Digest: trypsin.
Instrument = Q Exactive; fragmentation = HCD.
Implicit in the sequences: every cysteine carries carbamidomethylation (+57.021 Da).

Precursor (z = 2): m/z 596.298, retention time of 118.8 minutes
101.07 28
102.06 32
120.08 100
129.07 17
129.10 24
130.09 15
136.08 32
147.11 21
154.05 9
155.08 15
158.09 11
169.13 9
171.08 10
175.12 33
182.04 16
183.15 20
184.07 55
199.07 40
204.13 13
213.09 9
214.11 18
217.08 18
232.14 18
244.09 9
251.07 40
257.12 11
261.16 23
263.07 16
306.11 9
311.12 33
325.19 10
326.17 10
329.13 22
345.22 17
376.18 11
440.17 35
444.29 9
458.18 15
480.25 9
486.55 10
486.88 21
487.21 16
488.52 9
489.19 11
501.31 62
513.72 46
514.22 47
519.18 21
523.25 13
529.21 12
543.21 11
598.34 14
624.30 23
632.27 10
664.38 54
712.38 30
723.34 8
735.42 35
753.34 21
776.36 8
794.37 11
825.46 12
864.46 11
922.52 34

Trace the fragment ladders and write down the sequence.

Neutral mass 1190.581 Da (precursor m/z 596.298, 2+).

y ions, from the C-terminus, starting at water plus a proton (19.018):
y1 147.11: +128.09 = K
y2 204.13: +57.02 = G
y3 261.16: +57.03 = G
y4 376.18: +115.02 = D
y5 523.25: +147.07 = F
y6 624.30: +101.05 = T
y7 753.34: +129.04 = E
Step from the final y ion to the whole peptide (MH+): 438.25 = residues not identified by this step

Beginning at a proton (1.007), read the b ions from the N-terminus:
b2 213.09: +212.08 = a gap (could be D + P, in either order)
b3 326.17: +113.08 = L/I

b 326.17 plus y 753.34 differs from the neutral mass plus two protons by 113.09 = L/I

Sequence with mass gaps: [212.08 Da]LLETFDGGK. I and L are not distinguished.

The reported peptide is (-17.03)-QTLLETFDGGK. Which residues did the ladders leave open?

(-17.03)-QT accounts for the 212.08 gap (calc. 212.080).
Total: 1190.582 Da calculated, 1190.581 Da from the precursor.

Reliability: 99%
Fragment matches:
101.07	imm(Q)
102.06	imm(E)
120.08	imm(F)
129.10	y1-H2O
130.09	y1-NH3
147.11	y1
204.13	y2
213.09	b2
261.16	y3
326.17	b3
376.18	y4
523.25	y5
624.30	y6
753.34	y7
Apparently also in the isolation window: DM(+15.99)QQLQTPLNFYLR, 3+, precursor 594.97. Ions: y1 175.12, b2 263.07, b4 519.18, y4 598.34, b5 632.27, y5 712.38, y6 825.46, y7 922.52